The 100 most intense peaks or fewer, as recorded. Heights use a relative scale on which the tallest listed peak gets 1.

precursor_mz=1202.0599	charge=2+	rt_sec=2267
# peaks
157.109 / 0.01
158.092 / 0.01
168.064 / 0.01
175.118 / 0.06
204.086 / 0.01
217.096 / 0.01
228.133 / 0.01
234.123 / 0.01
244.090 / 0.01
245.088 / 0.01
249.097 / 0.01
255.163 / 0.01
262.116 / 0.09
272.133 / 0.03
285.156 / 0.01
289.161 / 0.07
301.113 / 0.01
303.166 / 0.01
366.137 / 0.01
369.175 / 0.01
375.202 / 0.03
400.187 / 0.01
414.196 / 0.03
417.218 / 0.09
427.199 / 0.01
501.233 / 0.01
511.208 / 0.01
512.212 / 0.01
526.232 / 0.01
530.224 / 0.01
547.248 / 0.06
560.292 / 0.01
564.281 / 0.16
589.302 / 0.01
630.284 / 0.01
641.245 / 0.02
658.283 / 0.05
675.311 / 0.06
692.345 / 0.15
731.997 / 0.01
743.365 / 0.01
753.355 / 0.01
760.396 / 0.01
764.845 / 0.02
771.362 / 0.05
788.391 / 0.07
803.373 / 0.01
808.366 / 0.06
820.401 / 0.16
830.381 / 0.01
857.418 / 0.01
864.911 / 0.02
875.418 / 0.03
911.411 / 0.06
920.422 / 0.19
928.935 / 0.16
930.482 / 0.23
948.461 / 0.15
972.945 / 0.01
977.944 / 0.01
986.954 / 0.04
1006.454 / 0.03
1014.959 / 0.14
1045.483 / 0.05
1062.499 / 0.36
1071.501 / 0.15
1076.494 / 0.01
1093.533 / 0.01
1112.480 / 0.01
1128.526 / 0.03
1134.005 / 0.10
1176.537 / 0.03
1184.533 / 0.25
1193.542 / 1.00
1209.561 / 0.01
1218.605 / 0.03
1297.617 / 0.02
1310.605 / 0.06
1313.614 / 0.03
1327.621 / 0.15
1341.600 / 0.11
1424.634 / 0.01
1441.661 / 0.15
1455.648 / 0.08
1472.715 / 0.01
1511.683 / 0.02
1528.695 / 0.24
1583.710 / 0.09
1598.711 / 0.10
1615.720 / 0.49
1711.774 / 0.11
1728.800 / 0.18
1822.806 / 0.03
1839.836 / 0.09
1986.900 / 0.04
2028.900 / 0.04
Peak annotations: 175.118 (y1 +R), 289.161 (y2 +N), 417.218 (y3 +Q), 564.281 (y4 +F), 692.345 (y5 +Q), 820.401 (y6 +Q), 948.461 (y7 +Q), 1062.499 (y8 +N), 1327.621 (y10 +QH), 1441.661 (y11 +N), 1528.695 (y12 +S), 764.845 (y12(2+)), 1615.720 (y13 +S), 808.366 (y13(2+)), 1728.800 (y14 +L), 864.911 (y14(2+)), 928.935 (y15(2+) +Q), 2028.900 (y17 +GD), 1014.959 (y17(2+)), 1071.501 (y18(2+) +L), 1128.526 (y19(2+) +N), 262.116 (b2 +FN), 375.202 (b3 +L), 547.248 (b5 +GD), 675.311 (b6 +Q), 788.391 (b7 +L), 875.418 (b8 +S), 1076.494 (b10 +SN), 1341.600 (b12 +QH), 1455.648 (b13 +N), 1583.710 (b14 +Q), 1711.774 (b15 +Q), 1839.836 (b16 +Q), 920.422 (b16(2+)), 1986.900 (b17 +F), 157.109 (y1-H2O), 158.092 (y1-NH3), 272.133 (y2-NH3), 400.187 (y3-NH3), 803.373 (y6-NH3), 1045.483 (y8-NH3), 1310.605 (y10-NH3), 1424.634 (y11-NH3), 1511.683 (y12-NH3), 1598.711 (y13-NH3), 977.944 (y16-NH3(2+)), 1006.454 (y17-NH3(2+)), 245.088 (b2-NH3), 530.224 (b5-NH3), 658.283 (b6-NH3), 771.362 (b7-NH3), 857.418 (b8-H2O), 1822.806 (b16-NH3), 911.411 (b16-H2O(2+)), 234.123 (a2), 760.396 (a7), 1313.614 (a12), 1193.542 (precursor-NH3(2+)), 228.133 (internal-NL), 244.090 (internal-DQ), 285.156 (internal-NLG), 301.113 (internal-GDQ), 414.196 (internal-LGDQ)
Best candidate: FNLGDQLSSNQHNQQQFQNR
Estimated confidence: near certain
Elemental formula: C100H151N35O35; Precursor mass error: -2.5 ppm; Matched intensity: 86%; Cleavages seen: 17 of 19; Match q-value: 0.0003; Measured neutral mass: 2402.105 Da

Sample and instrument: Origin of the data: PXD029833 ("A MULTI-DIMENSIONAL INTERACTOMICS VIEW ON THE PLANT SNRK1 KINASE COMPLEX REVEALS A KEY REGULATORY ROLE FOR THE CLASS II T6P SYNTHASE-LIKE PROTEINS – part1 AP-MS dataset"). The sample analysed here came from Arabidopsis thaliana. Digestion: trypsin.